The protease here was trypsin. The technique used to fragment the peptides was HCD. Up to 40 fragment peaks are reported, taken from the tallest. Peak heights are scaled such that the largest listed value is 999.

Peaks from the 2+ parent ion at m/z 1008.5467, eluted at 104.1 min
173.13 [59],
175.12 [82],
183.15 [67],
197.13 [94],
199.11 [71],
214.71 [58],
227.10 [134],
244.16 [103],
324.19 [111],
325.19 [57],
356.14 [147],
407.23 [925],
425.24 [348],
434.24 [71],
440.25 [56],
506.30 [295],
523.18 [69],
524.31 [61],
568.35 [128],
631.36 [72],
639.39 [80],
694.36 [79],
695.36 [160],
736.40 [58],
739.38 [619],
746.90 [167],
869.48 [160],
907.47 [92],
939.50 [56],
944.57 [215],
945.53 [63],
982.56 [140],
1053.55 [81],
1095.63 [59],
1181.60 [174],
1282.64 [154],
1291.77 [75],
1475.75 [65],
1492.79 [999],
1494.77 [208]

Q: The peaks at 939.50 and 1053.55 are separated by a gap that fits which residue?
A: Taking the difference yields 114.05, in agreement with asparagine (N), residue mass 114.04.

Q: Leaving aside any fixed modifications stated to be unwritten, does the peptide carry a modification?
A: Yes. Present: cyclisation to pyroglutamate on the N-terminus.

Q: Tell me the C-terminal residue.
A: R, arginine.

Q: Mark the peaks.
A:
y1 175.12
y4 434.24
y7 739.38
y9 939.50
y10 1053.55
y12 1181.60
y13 1282.64
y15 1492.79
y15^2 746.90
b3 324.19
b4 425.24
b5 524.31
y15-NH3 1475.75
b4-H2O 407.23
b5-H2O 506.30
int. VP 197.13
int. PLTGA 440.25

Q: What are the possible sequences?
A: {"[-17.0265]-QVITVPLTGANSIPHATTGR": "firm, 99%"}

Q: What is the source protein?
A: Small ribosomal subunit protein uS5c (rps5, G9FI76, Phaeocystis antarctica), residues 76 to 95; number of other genes with the same peptide: 1.